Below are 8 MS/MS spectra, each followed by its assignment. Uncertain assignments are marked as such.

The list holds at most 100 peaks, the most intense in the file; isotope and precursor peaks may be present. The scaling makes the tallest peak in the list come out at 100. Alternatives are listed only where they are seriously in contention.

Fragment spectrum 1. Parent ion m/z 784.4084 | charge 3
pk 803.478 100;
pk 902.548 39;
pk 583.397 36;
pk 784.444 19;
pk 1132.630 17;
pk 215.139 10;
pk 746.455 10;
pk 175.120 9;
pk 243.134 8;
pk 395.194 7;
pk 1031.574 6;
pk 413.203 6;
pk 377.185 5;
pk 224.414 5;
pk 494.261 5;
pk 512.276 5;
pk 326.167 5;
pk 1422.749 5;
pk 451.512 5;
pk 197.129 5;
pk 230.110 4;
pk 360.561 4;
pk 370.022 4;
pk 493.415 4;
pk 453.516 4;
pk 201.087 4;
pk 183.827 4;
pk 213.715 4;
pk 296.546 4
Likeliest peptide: ELTSVAEAEAFATEVGYPVLVR (confidence 0.90)
Error: -1.0 ppm | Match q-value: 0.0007
Interpreted peaks: 175.120 is y1 | 583.397 is y5 | 746.455 is y6 | 803.478 is y7 | 902.548 is y8 | 1031.574 is y9 | 1132.630 is y10 | 243.134 is b2 | 326.167 is b3-H2O | 413.203 is b4-H2O | 512.276 is b5-H2O | 215.139 is a2 | 197.129 is internal-PV | 201.087 is internal-AE

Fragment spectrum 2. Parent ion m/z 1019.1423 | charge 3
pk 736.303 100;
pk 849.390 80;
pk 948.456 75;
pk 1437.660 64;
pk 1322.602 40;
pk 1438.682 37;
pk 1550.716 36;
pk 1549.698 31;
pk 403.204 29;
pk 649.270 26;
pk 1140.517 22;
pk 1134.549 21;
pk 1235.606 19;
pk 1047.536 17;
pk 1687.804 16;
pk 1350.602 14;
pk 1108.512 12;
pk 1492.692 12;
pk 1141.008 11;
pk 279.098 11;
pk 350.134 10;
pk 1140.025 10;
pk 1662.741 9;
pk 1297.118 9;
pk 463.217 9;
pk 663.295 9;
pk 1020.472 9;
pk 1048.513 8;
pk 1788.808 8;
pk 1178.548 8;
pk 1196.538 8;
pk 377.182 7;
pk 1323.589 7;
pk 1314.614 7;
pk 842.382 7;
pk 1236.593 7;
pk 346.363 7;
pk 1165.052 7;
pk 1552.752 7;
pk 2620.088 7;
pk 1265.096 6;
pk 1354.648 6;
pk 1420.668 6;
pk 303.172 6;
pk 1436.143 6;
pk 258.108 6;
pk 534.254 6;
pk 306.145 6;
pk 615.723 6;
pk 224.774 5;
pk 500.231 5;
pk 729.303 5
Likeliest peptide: ALYDAELSQM[Oxidation]QTHISDTSVVLSMDNNR selected as M+1 (confidence 0.55); ALYDAELSQ[Deamidated]M[Oxidation]QTHISDTSVVLSMDNNR (confidence 0.15); ALYDAELSQM[Oxidation]Q[Deamidated]THISDTSVVLSMDNNR (confidence 0.15)
Interpreted peaks for the leading candidate: 403.204 is y3 | 649.270 is y5 | 736.303 is y6 | 849.390 is y7 | 948.456 is y8 | 1047.536 is y9 | 1134.549 is y10 | 1235.606 is y11 | 1437.660 is y13 | 1687.804 is y15 | 1140.025 is y20²⁺ | 463.217 is b4 | 534.254 is b5 | 663.295 is b6 | 1350.602 is b12-NH3 | 279.098 is internal-YD | 350.134 is internal-YDA

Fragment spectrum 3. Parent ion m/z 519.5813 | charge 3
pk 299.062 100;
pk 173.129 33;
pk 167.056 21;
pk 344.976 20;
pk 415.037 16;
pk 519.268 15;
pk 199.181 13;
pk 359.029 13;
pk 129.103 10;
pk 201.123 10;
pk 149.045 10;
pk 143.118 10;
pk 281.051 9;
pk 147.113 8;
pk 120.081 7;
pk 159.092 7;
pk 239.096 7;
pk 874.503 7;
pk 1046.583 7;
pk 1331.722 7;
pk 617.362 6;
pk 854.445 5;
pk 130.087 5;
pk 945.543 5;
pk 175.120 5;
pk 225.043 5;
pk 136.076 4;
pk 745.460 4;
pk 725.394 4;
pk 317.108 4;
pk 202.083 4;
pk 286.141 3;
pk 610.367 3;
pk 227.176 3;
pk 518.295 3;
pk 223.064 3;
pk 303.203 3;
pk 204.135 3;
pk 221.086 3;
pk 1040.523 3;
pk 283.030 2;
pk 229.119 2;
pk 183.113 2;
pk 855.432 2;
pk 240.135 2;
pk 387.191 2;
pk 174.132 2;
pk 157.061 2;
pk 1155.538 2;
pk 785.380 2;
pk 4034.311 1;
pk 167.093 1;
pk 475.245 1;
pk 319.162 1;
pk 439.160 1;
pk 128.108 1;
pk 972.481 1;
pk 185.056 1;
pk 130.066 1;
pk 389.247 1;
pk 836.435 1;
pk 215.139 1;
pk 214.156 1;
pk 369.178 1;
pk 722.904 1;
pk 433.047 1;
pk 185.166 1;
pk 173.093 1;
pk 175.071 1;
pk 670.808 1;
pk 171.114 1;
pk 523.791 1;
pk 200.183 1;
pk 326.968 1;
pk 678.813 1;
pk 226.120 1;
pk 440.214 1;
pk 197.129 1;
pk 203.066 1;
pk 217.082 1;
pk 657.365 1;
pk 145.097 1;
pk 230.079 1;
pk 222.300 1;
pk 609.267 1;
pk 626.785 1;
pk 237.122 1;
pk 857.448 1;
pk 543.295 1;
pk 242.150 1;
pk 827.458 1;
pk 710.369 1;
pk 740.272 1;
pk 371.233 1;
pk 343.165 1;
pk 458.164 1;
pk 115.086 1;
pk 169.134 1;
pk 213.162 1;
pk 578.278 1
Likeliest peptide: SLSNDWEDH[Carbamidomethyl]LGVK (confidence 0.70)
Interpreted peaks: 147.113 is y1 | 303.203 is y3 | 610.367 is y5 | 725.394 is y6 | 854.445 is y7 | 1040.523 is y8 | 1155.538 is y9 | 578.278 is y9²⁺ | 678.813 is y11²⁺ | 201.123 is b2 | 129.103 is y1-H2O | 130.087 is y1-NH3 | 626.785 is y10-NH3²⁺ | 183.113 is b2-H2O | 173.129 is a2 | 317.108 is internal-SND | 439.160 is internal-EDH[Carbamidomethyl] | 159.092 is Imm-W | 174.132 is a2 iso1

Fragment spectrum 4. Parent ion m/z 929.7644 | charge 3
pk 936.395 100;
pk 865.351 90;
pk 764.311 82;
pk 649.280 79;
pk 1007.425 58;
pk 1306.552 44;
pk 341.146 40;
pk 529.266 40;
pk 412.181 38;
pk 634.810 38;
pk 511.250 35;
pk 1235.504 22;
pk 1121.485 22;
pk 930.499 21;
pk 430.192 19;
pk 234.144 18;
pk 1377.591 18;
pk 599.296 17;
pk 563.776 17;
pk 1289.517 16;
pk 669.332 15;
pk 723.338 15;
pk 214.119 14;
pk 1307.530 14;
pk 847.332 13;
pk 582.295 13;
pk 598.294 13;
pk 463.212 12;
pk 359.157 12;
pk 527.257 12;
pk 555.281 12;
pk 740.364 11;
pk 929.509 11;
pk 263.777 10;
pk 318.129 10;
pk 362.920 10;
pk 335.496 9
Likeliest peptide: ETGAAVAQQQAAAAAAAANNAATN[Deamidated]GENDSK (confidence 0.90)
Error: +0.4 ppm | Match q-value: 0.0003
Interpreted peaks: 234.144 is y2 | 463.212 is y4 | 649.280 is y6 | 764.311 is y7 | 865.351 is y8 | 936.395 is y9 | 1007.425 is y10 | 1121.485 is y11 | 1235.504 is y12 | 1306.552 is y13 | 1377.591 is y14 | 359.157 is b4 | 430.192 is b5 | 529.266 is b6 | 847.332 is y8-H2O | 1289.517 is y13-NH3 | 341.146 is b4-H2O | 412.181 is b5-H2O | 511.250 is b6-H2O | 582.295 is b7-H2O | 214.119 is internal-AAA

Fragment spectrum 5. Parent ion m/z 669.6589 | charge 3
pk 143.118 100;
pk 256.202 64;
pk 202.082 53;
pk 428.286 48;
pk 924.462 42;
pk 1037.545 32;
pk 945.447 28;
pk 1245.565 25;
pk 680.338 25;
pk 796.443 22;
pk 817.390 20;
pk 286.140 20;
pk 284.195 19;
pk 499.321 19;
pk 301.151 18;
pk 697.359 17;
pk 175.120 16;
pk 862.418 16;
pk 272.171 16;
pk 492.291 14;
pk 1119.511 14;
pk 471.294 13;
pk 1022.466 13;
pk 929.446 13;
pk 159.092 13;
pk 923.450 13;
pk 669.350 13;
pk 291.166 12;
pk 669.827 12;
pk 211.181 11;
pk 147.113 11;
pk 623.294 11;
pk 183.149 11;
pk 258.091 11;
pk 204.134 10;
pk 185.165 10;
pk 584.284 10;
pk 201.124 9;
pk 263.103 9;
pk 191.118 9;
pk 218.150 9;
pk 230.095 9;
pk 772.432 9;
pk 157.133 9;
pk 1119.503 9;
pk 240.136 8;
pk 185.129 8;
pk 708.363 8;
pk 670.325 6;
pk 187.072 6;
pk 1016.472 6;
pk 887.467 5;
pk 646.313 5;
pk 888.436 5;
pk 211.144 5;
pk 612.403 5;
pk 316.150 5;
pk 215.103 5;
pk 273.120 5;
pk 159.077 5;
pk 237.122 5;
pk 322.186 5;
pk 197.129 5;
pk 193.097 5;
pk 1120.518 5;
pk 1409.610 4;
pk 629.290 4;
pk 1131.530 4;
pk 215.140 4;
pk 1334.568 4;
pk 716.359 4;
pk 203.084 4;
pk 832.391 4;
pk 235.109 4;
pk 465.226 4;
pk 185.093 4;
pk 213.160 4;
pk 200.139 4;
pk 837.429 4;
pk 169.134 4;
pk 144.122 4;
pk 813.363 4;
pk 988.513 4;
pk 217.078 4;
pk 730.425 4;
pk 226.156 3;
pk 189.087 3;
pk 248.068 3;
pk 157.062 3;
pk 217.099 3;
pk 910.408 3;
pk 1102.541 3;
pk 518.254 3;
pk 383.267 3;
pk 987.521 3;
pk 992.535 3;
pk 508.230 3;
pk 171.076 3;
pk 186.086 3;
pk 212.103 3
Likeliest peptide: [Carbamidomethyl]-IIVDTYGGWGAHGGGAFSGK (confidence 0.70)
Interpreted peaks: 147.113 is y1 | 204.134 is y2 | 291.166 is y3 | 680.338 is y8 | 817.390 is y9 | 888.436 is y10 | 945.447 is y11 | 1131.530 is y12 | 1245.565 is y14 | 623.294 is y14²⁺ | 284.195 is b2 | 383.267 is b3 | 910.408 is y19-NH3²⁺ | 143.118 is a1 | 256.202 is a2 | 186.086 is internal-GGA | 316.150 is internal-VDT | 159.092 is Imm-W | 144.122 is a1 iso1

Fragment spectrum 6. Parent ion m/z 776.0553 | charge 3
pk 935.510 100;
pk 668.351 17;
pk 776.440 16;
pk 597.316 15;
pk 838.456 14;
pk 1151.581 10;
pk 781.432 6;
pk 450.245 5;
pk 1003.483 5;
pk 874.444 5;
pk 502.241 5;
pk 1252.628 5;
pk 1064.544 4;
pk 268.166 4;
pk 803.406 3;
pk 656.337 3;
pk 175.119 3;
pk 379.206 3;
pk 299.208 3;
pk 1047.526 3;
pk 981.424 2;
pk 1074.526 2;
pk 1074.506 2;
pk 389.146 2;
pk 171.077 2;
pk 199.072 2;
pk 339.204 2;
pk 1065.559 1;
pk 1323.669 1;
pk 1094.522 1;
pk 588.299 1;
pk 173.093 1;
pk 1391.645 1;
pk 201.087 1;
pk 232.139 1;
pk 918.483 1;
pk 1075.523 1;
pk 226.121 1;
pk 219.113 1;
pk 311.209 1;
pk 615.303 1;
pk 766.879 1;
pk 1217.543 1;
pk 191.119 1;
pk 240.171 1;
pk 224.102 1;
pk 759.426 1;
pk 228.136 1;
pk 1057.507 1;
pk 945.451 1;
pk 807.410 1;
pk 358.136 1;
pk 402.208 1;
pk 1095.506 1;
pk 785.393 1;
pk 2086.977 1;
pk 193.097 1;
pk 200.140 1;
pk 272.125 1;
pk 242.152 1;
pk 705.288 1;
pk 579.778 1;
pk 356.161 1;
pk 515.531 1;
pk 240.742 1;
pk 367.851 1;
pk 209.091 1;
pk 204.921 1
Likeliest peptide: [Carbamidomethyl]-IKNQDFAEATSEPGLAFAFGR (confidence 0.65); IK[Carbamidomethyl]NQDFAEATSEPGLAFAFGR (confidence 0.10)
The doubt is over which residue is modified.
Interpreted peaks for the leading candidate: 175.119 is y1 | 232.139 is y2 | 379.206 is y3 | 450.245 is y4 | 597.316 is y5 | 668.351 is y6 | 781.432 is y7 | 838.456 is y8 | 935.510 is y9 | 1064.544 is y10 | 1151.581 is y11 | 1252.628 is y12 | 1323.669 is y13 | 299.208 is b2 | 656.337 is b5 | 803.406 is b6 | 402.208 is b6²⁺ | 874.444 is b7 | 1003.483 is b8 | 502.241 is b8²⁺ | 1074.526 is b9 | 1391.645 is b12 | 918.483 is y9-NH3 | 1047.526 is y10-NH3 | 785.393 is b6-H2O | 1057.507 is b9-NH3 | 579.778 is b10-NH3²⁺ | 173.093 is internal-AT | 191.119 is internal-FA-CO | 201.087 is internal-AE | 219.113 is internal-FA | 242.152 is internal-GLA | 268.166 is internal-PGL | 272.125 is internal-AEA | 339.204 is internal-PGLA | 358.136 is internal-NQD | 1075.523 is b9 iso1

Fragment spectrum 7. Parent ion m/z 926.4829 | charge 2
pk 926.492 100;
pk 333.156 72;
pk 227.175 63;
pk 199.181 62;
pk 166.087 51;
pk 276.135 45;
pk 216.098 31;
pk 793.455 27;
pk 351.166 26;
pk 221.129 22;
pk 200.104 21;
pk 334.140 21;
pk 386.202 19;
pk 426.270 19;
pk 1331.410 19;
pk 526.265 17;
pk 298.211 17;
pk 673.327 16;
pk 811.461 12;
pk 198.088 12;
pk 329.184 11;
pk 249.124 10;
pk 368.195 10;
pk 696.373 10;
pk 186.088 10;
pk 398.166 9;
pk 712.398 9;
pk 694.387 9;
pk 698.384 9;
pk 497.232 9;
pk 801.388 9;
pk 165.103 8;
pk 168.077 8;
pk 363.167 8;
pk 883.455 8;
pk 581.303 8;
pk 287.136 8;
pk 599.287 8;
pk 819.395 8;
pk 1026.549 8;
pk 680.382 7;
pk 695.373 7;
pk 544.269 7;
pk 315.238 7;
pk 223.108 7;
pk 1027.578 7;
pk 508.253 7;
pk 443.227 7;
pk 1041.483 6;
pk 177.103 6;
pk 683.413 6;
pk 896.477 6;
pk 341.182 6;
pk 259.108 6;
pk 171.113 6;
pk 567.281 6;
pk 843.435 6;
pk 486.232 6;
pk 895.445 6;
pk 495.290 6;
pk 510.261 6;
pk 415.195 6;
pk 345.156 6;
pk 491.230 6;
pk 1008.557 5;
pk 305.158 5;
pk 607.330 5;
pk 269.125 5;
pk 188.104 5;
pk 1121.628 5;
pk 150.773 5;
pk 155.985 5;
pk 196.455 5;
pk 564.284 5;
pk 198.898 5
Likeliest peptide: LLAQGGTAVGTGINTFQGF (confidence 0.99)
Error: -0.8 ppm | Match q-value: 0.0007 | Termini: one end was not made by the enzyme
Interpreted peaks: 166.087 is y1 | 223.108 is y2 | 351.166 is y3 | 599.287 is y5 | 1041.483 is y10 | 227.175 is b2 | 298.211 is b3 | 426.270 is b4 | 712.398 is b8 | 811.461 is b9 | 1026.549 is b12 | 333.156 is y3-H2O | 334.140 is y3-NH3 | 694.387 is b8-H2O | 695.373 is b8-NH3 | 793.455 is b9-H2O | 1008.557 is b12-H2O | 1121.628 is b13-H2O | 199.181 is a2 | 198.088 is internal-GGT-H2O | 216.098 is internal-GGT | 287.136 is internal-GGTA | 329.184 is internal-INT | 345.156 is internal-NTF-H2O | 363.167 is internal-NTF | 386.202 is internal-TGIN

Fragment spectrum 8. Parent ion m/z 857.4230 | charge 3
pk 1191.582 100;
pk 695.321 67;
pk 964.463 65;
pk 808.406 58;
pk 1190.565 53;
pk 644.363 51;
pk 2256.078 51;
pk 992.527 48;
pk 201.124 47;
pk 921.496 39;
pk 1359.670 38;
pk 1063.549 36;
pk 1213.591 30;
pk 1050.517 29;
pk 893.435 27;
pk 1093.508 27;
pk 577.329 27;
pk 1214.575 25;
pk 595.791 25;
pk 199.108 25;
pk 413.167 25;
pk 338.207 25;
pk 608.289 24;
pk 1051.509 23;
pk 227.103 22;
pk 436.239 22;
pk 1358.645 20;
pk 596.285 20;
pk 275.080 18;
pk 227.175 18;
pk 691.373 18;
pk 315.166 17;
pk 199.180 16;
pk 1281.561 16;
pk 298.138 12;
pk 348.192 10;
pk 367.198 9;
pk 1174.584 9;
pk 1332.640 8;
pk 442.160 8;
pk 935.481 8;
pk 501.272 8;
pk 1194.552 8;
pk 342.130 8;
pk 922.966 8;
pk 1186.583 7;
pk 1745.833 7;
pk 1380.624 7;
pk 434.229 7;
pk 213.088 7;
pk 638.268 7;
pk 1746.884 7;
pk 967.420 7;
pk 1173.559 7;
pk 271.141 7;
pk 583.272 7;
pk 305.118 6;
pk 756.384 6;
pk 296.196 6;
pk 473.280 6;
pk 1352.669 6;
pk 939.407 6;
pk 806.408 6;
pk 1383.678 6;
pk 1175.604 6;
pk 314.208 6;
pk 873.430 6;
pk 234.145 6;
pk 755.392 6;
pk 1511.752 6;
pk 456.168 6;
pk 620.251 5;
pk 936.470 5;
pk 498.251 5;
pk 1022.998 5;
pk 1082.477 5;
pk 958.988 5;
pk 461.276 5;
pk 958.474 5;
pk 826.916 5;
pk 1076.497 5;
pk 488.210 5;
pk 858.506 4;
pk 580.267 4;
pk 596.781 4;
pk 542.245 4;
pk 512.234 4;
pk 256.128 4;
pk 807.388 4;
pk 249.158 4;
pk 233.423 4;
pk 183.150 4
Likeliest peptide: ILSFLSYC[Carbamidomethyl]GGLPAPEASDNPLGYK selected as M+1 (confidence 0.99)
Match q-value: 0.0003
Interpreted peaks: 367.198 is y3 | 577.329 is y5 | 691.373 is y6 | 806.408 is y7 | 893.435 is y8 | 964.463 is y9 | 1093.508 is y10 | 1190.565 is y11 | 595.791 is y11²⁺ | 1358.645 is y13 | 1745.833 is y17 | 2256.078 is y21 | 227.175 is b2 | 314.208 is b3 | 461.276 is b4 | 1076.497 is y10-NH3 | 1173.559 is y11-NH3 | 1511.752 is y15-NH3 | 756.384 is y15-NH3²⁺ | 296.196 is b3-H2O | 199.180 is a2 | 275.080 is internal-C[Carbamidomethyl]GG | 298.138 is internal-APE | 348.192 is internal-LSF

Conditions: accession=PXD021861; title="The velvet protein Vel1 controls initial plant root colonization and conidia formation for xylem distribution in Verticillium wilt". Sample organism: Verticillium dahliae JR2. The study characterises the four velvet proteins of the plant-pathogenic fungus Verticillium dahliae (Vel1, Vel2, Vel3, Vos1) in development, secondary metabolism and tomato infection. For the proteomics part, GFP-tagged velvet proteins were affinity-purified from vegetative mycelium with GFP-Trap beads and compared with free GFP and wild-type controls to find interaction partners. Peptides were produced with trypsin as the protease. The instrument was Q Exactive HF. Where isotope peaks gave a fragment's charge, it was converted to its singly charged m/z.